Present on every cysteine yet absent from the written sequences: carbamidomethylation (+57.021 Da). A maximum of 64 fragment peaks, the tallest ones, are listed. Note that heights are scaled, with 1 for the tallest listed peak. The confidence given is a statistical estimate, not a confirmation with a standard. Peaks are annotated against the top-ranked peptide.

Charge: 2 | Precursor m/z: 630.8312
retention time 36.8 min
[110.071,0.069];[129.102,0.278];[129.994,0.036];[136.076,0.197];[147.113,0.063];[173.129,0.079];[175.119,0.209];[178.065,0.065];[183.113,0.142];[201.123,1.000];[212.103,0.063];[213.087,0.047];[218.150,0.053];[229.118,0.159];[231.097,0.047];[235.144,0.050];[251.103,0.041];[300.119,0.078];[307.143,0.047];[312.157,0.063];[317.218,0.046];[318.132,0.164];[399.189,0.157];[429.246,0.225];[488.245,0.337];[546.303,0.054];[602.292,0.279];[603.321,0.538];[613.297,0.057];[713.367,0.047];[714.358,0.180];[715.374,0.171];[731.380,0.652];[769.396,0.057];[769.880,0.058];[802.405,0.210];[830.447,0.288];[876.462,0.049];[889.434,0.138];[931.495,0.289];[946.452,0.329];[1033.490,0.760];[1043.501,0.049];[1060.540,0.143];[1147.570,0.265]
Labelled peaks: 173.129 [a2], 175.119 [y1], 183.113 [b2-H2O], 201.123 [b2], 213.087 [int ET-H2O], 231.097 [int ET], 300.119 [int SET-H2O], 312.157 [b3-H2O], 318.132 [int SET], 546.303 [y5], 603.321 [y6], 713.367 [y7-H2O], 714.358 [y7-NH3], 731.380 [y7], 830.447 [y8], 931.495 [y9], 1060.540 [y10], 1147.570 [y11]
Interpretation: ISETVQGGLSNR
Match probability: 99%
Modified residues: none
Theoretical neutral mass: 1259.6470 Da
Mass error: +0.7 ppm
Intensity explained: 51%
Taxon: Solanum lycopersicum
Measured neutral mass: 1259.648 Da
Probably co-isolated: DISGSSINPSER, charge 2, m/z 631.30; its peaks: 229.118 [b2], 488.245 [y4], 602.292 [y5], 715.374 [y6], 802.405 [y7], 889.434 [y8], 1033.490 [y10]

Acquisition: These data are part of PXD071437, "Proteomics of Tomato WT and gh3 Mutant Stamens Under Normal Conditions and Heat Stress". Origin (species): Solanum lycopersicum. Sample conditions: strain: Micro-Tom; material: stamens from 10 mm floral buds. The protease here was trypsin. Acquisition was done on Q Exactive.